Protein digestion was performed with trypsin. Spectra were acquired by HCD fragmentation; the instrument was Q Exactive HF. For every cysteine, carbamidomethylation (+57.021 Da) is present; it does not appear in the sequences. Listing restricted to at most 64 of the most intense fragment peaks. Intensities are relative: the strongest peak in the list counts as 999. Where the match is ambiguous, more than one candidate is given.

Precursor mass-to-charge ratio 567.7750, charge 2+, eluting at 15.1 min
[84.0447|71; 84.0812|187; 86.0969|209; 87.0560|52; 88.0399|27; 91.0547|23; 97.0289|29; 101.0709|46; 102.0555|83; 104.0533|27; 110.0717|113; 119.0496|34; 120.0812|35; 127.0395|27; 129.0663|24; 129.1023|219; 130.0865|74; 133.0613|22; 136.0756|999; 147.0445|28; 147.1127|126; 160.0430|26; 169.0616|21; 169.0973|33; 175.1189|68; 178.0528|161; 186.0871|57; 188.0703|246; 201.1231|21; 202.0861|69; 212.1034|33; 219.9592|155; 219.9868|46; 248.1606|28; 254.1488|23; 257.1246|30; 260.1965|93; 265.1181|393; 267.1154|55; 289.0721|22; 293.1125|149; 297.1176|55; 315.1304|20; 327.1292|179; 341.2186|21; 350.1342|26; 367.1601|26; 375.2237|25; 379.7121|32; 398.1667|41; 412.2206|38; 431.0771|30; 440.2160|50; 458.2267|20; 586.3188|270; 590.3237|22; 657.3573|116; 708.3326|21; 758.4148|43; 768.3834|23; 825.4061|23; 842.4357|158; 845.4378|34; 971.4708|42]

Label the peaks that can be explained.
147.1127 y1+ +K; 260.1965 y2+ +L; 375.2237 y3+ +D; 586.3188 y5+ +PN; 657.3573 y6+ +A; 842.4357 y8+ +GQ; 971.4708 y9+ +E; 293.1125 b2+ +YE; 350.1342 b3+ +G; 129.1023 y1-H2O+; 130.0865 y1-NH3+; 768.3834 y7-NH3+; 825.4061 y8-NH3+; 265.1181 a2+; 169.0973 int AP; 186.0871 int GQ; 212.1034 int PN; 257.1246 int GQA; 297.1176 int EGQ-H2O; 315.1304 int EGQ; 327.1292 int PND; 398.1667 int APND; 440.2160 int PNDL; 84.0447 Imm-E-H2O; 84.0812 Imm-K-NH3; 86.0969 Imm-L/I; 87.0560 Imm-N; 88.0399 Imm-D; 101.0709 Imm-Q; 102.0555 Imm-E; 136.0756 Imm-Y

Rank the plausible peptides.
YEGQAPNDLK (0.99)

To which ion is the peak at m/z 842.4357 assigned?
Assignment for m/z 842.4357: y8+, i.e. the last 8 residues (GQAPNDLK), charge 1+.

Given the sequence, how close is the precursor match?
Calculation gives m/z 567.7749, hence an error of +0.1 ppm.